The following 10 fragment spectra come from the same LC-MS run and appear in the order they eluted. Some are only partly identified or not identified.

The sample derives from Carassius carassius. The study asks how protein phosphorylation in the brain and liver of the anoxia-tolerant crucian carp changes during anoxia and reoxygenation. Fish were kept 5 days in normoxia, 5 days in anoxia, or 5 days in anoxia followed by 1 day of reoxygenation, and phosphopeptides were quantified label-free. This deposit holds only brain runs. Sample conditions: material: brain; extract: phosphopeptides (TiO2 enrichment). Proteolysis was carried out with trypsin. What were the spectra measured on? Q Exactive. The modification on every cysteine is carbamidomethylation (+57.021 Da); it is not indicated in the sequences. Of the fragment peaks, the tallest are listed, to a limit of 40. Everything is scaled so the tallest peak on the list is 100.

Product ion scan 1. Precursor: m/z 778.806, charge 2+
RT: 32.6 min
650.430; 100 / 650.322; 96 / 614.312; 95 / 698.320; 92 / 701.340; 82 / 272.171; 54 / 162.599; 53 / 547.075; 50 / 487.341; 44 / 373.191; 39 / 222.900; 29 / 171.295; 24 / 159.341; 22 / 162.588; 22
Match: SADST(ph)ENASPNMPR
Match probability: 0.30
Runners-up: SADS(ph)TENASPNMPR (confidence 0.20); S(ph)ADSTENASPNMPR (confidence 0.10)
Localization is not certain.
Observed mass: 1555.597 Da
Peak annotations for the leading candidate:
mz,ion
272.171,y2
614.312,y5
701.340,y6

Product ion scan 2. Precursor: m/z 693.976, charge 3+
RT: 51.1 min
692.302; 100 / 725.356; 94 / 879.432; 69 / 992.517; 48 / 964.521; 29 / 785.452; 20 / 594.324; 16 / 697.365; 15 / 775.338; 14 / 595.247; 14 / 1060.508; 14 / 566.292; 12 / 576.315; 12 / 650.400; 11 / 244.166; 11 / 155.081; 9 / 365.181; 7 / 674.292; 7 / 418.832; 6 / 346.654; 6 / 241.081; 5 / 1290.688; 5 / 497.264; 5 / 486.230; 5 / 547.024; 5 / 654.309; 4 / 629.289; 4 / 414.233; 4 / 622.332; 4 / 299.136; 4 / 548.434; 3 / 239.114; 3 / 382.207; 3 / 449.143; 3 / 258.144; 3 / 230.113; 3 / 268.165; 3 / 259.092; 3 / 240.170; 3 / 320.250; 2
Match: AEERPAAPGLSQT(ph)PPSS(ph)PK
Match probability: 0.70
Runners-up: AEERPAAPGLS(ph)QTPPSS(ph)PK (confidence 0.10); AEERPAAPGLSQT(ph)PPS(ph)SPK (confidence 0.10)
Localization is not certain.
Observed mass: 2078.906 Da
Peak annotations for the leading candidate:
mz,ion
244.166,y2
595.247,y5
692.302,y6
346.654,y6 2+
486.230,b4
725.356,b7
879.432,b9
992.517,b10
594.324,y6-H3PO4
674.292,y6-H2O
775.338,y7-H3PO4
697.365,a7
964.521,a10
155.081,internal PG
241.081,internal EE-H2O
258.144,internal GLS
259.092,internal EE
268.165,internal PGL
449.143,internal PPSS(ph)

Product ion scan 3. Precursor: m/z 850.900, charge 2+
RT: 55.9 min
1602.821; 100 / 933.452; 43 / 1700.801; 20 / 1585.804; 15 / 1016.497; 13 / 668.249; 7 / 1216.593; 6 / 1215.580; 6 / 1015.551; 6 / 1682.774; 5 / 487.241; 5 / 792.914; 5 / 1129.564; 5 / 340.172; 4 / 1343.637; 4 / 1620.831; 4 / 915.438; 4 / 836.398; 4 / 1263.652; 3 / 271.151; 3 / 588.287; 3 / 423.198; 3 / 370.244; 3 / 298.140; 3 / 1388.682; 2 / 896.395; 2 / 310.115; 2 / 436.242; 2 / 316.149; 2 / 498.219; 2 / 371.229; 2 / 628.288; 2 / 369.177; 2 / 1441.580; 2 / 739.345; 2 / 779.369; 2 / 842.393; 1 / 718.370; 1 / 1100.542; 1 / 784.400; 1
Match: RNS(ph)FTPLSSQDQIK
Match probability: 0.99
Observed mass: 1699.785 Da
Peak annotations:
mz,ion
718.370,y6
1015.551,y9
1263.652,y11
271.151,b2
896.395,b7
370.244,y3-H2O
371.229,y3-NH3
340.172,b3-H3PO4
487.241,b4-H3PO4
588.287,b5-H3PO4
668.249,b5-H2O
1100.542,b10-H3PO4
1215.580,b11-H3PO4
1343.637,b12-H3PO4
842.393,precursor-NH3 2+
1700.801,precursor
1216.593,b11-H3PO4 M+1

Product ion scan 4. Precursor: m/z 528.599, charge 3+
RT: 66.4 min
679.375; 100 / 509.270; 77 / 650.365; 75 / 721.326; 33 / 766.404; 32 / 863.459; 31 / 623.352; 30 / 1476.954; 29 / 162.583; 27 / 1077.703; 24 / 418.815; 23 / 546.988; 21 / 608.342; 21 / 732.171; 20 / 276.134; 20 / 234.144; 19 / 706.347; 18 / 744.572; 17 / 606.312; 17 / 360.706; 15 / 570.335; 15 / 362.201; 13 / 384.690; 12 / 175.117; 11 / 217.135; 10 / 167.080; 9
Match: TKLS(ph)PNPSAVFQSK
Match probability: 0.80
Runners-up: T(ph)KLSPNPSAVFQSK (confidence 0.20)
Localization is not certain.
Observed mass: 1582.775 Da
Peak annotations for the leading candidate:
mz,ion
234.144,y2
362.201,y3
509.270,y4
608.342,y5
679.375,y6
766.404,y7
863.459,y8
721.326,b6
623.352,b6-H3PO4
360.706,b7-H3PO4 2+
276.134,internal FQ

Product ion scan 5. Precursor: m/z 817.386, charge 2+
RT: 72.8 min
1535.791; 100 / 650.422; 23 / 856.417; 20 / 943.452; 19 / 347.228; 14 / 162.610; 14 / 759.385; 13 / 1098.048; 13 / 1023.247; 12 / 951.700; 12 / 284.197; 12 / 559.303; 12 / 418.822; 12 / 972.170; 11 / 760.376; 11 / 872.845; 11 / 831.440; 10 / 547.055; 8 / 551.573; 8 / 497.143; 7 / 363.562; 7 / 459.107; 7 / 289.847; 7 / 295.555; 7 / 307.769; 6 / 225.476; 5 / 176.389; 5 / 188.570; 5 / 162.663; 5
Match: GILATHSPMS(ph)PDSIK
Match probability: 0.75
Runners-up: GILATHS(ph)PMSPDSIK (confidence 0.10)
Localization is not certain.
Observed mass: 1632.757 Da
Peak annotations for the leading candidate:
mz,ion
347.228,y3
559.303,y5
284.197,b3
759.385,y7-H3PO4
856.417,y8-H3PO4
943.452,y9-H3PO4

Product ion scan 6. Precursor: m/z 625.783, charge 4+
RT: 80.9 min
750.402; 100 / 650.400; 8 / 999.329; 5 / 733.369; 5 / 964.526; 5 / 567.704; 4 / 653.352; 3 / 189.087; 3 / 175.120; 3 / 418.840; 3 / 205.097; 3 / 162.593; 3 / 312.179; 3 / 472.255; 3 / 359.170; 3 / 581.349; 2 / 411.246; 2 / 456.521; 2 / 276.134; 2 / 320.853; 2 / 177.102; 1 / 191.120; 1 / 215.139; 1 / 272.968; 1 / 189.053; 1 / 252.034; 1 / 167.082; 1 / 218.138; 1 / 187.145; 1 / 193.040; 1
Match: SEDS(ph)EDKQYVGFATLPNQVHR
Match probability: 0.35
Runners-up: S(ph)EDSEDKQYVGFATLPNQVHR (confidence 0.30); SEDSEDKQY(ph)VGFATLPNQVHR (confidence 0.20)
Localization is not certain.
Observed mass: 2499.103 Da
Peak annotations for the leading candidate:
mz,ion
175.120,y1
312.179,y2
411.246,y3
653.352,y5
750.402,y6
964.526,y8
999.329,b8
733.369,y6-NH3
189.087,a2
177.102,internal GF-CO
187.145,internal TL-CO
205.097,internal GF
215.139,internal TL
276.134,internal GFA

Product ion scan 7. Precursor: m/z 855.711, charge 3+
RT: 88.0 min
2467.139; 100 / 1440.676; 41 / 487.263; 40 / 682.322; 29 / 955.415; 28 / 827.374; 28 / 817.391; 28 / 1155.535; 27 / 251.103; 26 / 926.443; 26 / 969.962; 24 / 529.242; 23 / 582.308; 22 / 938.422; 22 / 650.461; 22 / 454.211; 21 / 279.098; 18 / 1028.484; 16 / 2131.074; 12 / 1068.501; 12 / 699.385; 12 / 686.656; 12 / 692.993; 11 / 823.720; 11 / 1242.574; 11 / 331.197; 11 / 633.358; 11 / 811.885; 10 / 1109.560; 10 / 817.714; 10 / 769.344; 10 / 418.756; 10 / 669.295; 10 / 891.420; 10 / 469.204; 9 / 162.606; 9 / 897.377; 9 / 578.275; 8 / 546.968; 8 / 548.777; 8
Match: DYLHSAGTIS(ph)PTSSLEEDKCFK
Match probability: 0.95
Observed mass: 2564.111 Da
Peak annotations:
mz,ion
454.211,y3
582.308,y4
955.415,y7
1068.501,y8
1155.535,y9
578.275,y9 2+
1242.574,y10
1440.676,y12
279.098,b2
529.242,b4
469.204,y7-H2O 2+
811.885,y14-H3PO4 2+
926.443,y17-H3PO4 2+
969.962,y18-H3PO4 2+
669.295,b6-H2O
827.374,b8-H2O
251.103,a2

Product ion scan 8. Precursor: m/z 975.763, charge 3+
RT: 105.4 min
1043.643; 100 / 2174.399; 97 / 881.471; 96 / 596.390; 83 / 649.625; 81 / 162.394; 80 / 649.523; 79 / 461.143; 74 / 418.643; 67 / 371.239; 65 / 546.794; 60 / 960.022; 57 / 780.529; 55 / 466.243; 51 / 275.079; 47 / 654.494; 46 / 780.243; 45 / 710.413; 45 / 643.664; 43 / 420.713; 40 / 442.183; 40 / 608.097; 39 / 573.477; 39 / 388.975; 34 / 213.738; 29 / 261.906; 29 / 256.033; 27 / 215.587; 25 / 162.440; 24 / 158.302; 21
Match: NCGEIFCNACSDNELPLPAS(ph)PKPVR
Match probability: 0.90
Observed mass: 2924.267 Da
Peak annotations:
mz,ion
371.239,y3
596.390,y5
466.243,y8 2+
275.079,b2
461.143,b4

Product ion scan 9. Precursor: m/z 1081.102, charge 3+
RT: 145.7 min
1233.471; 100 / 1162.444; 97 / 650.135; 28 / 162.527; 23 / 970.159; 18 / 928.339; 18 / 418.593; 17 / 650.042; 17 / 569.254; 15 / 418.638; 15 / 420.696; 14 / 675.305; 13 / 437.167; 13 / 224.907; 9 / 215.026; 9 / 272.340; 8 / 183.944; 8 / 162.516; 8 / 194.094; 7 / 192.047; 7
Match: NQEMDKQSSDPQS(ph)PGWIASFEDDFSCR
Match probability: 0.35
Runners-up: NQEMDKQSS(ph)DPQSPGWIASFEDDFSCR (confidence 0.15); NQEMDKQS(ph)SDPQSPGWIASFEDDFSCR (confidence 0.10)
Localization is not certain.
Observed mass: 3240.284 Da
Peak annotations for the leading candidate:
mz,ion
569.254,y4
928.339,y7
1162.444,y9
1233.471,y10

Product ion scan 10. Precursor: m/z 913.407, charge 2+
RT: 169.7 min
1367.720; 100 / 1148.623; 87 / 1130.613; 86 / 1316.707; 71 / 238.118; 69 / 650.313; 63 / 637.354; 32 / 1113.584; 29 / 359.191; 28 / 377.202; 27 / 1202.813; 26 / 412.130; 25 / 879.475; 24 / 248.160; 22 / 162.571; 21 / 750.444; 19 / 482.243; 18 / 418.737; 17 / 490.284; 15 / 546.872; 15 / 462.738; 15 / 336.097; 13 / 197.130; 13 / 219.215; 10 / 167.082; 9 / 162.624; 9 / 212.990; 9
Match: MLS(ph)PASS(ph)LELFIETK
Match probability: 0.65
Runners-up: MLS(ph)PAS(ph)SLELFIETK (confidence 0.30)
Localization is not certain.
Observed mass: 1824.799 Da
Peak annotations for the leading candidate:
mz,ion
248.160,y2
377.202,y3
490.284,y4
637.354,y5
750.444,y6
879.475,y7
412.130,b3
359.191,y3-H2O
1148.623,y10-H3PO4
650.313,y11-H2O 2+
1316.707,y12-H3PO4
482.243,b5-H3PO4
336.097,internal S(ph)PA